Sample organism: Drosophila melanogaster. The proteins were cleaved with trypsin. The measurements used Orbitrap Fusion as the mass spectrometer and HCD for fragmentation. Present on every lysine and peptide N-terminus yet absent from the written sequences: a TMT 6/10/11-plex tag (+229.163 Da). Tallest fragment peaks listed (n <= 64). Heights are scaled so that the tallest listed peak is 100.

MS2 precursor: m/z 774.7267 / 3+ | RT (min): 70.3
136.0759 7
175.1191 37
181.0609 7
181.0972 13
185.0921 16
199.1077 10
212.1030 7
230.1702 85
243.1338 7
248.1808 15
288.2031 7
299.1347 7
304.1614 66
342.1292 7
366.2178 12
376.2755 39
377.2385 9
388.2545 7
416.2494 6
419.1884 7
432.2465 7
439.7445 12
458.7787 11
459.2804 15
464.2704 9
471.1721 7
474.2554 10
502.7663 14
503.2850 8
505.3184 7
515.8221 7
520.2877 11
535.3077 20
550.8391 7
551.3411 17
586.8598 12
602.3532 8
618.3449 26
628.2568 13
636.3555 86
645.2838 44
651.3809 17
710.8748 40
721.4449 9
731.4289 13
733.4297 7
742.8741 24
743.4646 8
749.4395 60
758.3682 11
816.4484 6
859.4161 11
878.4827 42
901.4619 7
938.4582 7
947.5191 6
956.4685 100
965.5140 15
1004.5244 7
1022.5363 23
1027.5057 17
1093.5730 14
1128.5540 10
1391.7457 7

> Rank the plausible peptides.
FSATIESGATTAPTLPEDER, firm

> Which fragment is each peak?
175.1191 → y1+
181.0972 → internal PT-H2O
199.1077 → internal PT
230.1702 → whole tag
243.1338 → internal IE
304.1614 → y2+
342.1292 → internal PED
377.2385 → b1+
419.1884 → y3+
464.2704 → b2+
471.1721 → internal PEDE
535.3077 → b3+
618.3449 → b4-H2O+
628.2568 → y5-NH3+
636.3555 → b4+
645.2838 → y5+
721.4449 → a5+
731.4289 → b5-H2O+
749.4395 → b5+
758.3682 → y6+
859.4161 → y7+
878.4827 → b6+
938.4582 → y8-H2O+
956.4685 → y8+
965.5140 → b7+
1004.5244 → b8-H2O+
1022.5363 → b8+
1027.5057 → y9+
1093.5730 → b9+
1128.5540 → y10+

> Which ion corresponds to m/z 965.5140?
The m/z 965.5140 peak is b7+, meaning the first 7 residues (FSATIES), charge 1+.

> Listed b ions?
b1, b2, b3, b4, b5, b6, b7, b8 and b9.

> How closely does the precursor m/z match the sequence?
We calculate m/z 774.7269, so the error is -0.3 ppm.